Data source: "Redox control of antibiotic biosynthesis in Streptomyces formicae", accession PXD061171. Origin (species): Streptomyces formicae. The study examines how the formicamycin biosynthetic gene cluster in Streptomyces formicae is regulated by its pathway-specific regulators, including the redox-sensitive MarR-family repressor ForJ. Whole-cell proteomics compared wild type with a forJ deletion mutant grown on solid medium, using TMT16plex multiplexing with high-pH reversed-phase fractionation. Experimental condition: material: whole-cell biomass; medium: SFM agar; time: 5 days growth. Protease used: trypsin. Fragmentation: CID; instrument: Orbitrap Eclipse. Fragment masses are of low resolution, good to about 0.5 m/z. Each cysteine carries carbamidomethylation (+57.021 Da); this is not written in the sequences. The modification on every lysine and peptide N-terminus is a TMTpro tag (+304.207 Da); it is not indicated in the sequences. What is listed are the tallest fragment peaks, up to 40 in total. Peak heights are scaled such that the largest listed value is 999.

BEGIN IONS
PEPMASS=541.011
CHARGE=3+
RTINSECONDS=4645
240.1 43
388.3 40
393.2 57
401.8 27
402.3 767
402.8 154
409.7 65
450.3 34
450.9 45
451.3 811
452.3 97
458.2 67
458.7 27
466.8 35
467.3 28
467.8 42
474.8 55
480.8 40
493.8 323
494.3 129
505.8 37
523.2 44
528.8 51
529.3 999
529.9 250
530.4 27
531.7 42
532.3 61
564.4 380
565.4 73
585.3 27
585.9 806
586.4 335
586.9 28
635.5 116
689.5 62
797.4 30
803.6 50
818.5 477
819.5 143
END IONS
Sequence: ISAIEPAALK
Probability: 99%
Competing matches: none found
PTMs: only the fixed ones; Formula: C62[13C]14H131N13[15N]4O20; Calculated mass: 1620.0107 Da; Backbone bonds with an ion: 5 of 9; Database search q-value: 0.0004; Protein match: Putative ABC transporter integral membrane protein (KY5_0645, A0A291Q2B4); Taxon: Streptomyces formicae; Measured neutral mass: 1620.011 Da; Order not fixed by the main ion series: I1-I4, P6-A7
Peak assignments: 451.3 y1; 564.4 y2; 635.5 y3; 803.6 y5; 402.3 y5(2+); 466.8 y6(2+); 818.5 b5; 409.7 b5(2+); 493.8 b7(2+); 529.3 b8(2+); 585.9 b9(2+); 452.3 y1 13C; 565.4 y2 13C; 819.5 b5 13C